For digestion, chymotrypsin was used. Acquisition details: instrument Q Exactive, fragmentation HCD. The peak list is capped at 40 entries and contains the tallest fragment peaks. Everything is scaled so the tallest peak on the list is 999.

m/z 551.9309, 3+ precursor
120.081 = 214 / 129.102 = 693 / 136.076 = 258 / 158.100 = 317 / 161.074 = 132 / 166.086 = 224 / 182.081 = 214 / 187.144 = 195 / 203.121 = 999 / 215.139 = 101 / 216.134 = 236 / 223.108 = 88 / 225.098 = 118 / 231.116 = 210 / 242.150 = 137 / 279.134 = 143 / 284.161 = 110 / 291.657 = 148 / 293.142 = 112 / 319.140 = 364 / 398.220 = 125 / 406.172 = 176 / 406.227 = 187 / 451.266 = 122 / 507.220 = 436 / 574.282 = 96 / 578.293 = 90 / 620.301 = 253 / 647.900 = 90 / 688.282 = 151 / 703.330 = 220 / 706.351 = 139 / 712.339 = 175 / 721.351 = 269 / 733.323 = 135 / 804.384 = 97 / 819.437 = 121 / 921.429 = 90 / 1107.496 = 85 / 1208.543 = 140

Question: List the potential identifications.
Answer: MVSKTGEAETITSHY (99%)

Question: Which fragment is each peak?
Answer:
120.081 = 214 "?" / 129.102 = 693 "?" / 136.076 = 258 "imm. Y" / 158.100 = 317 "?" / 161.074 = 132 "?" / 166.086 = 224 "?" / 182.081 = 214 "y1" / 187.144 = 195 "internal TI-CO" / 203.121 = 999 "a2" / 215.139 = 101 "internal TI" / 216.134 = 236 "internal SK" / 223.108 = 88 "?" / 225.098 = 118 "internal SH" / 231.116 = 210 "b2" / 242.150 = 137 "?" / 279.134 = 143 "?" / 284.161 = 110 "?" / 291.657 = 148 "?" / 293.142 = 112 "?" / 319.140 = 364 "y2" / 398.220 = 125 "?" / 406.172 = 176 "y3" / 406.227 = 187 "?" / 451.266 = 122 "?" / 507.220 = 436 "y4" / 574.282 = 96 "b11^2" / 578.293 = 90 "?" / 620.301 = 253 "y5" / 647.900 = 90 "?" / 688.282 = 151 "?" / 703.330 = 220 "?" / 706.351 = 139 "?" / 712.339 = 175 "y13^2" / 721.351 = 269 "y6" / 733.323 = 135 "?" / 804.384 = 97 "b8" / 819.437 = 121 "?" / 921.429 = 90 "y8" / 1107.496 = 85 "y10" / 1208.543 = 140 "y11"